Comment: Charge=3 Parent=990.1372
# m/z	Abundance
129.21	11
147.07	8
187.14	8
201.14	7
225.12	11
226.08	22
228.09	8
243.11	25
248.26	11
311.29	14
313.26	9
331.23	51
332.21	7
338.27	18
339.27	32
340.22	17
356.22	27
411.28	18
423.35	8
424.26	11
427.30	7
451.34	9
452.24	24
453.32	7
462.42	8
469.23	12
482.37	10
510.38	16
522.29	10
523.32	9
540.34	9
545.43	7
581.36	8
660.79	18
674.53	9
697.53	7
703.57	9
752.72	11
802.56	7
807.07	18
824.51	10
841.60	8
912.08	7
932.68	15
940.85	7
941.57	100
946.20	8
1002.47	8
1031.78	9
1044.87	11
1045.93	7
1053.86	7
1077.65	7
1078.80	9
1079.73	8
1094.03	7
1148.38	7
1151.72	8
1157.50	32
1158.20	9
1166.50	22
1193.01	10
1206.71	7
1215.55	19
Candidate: QNLLAPQNAVSSEET[Phospho]NDFKQETLPSK
Match probability: 45%
Other candidates: QNLLAPQNAVSS[Phospho]EETNDFKQETLPSK - 30%; QNLLAPQNAVS[Phospho]SEETNDFKQETLPSK - 25%
The site of the modification is ambiguous.
Assigned peaks under the best match: 941.57 y25-H2O 3+ or b25 3+ | 331.23 y3 | 1157.50 y20-H2O 2+ | 339.27 b3-NH3 | 356.22 b3 | 243.11 b2 | 452.24 b4-NH3 | 1166.50 y20 2+ | 226.08 b2-NH3 | 469.23 b4 | 225.12 b2-H2O | 824.51 y14-H3PO4 2+ | 522.29 b5-H2O | 451.34 b4-H2O | 313.26 y3-H2O | 540.34 b5 | 674.53 y6 | 147.07 y1 | 453.32 b4-NH3 M+1 | 802.56 y7 | 427.30 y4-NH3 | 1148.38 b20 2+ | 545.43 y5 | 1053.86 y19-H3PO4 2+ | 697.53 y18 3+ | 1077.65 y9

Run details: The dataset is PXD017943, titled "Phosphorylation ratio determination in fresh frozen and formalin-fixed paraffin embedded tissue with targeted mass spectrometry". Taxonomy: Homo sapiens. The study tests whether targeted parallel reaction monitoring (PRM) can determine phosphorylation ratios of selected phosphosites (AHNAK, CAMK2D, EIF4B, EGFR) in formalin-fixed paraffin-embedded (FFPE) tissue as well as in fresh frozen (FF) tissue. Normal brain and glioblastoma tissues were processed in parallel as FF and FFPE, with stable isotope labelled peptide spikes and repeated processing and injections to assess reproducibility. These spectra were measured on Orbitrap Fusion Lumos. MS2 resolution: low (0.5 m/z tolerance).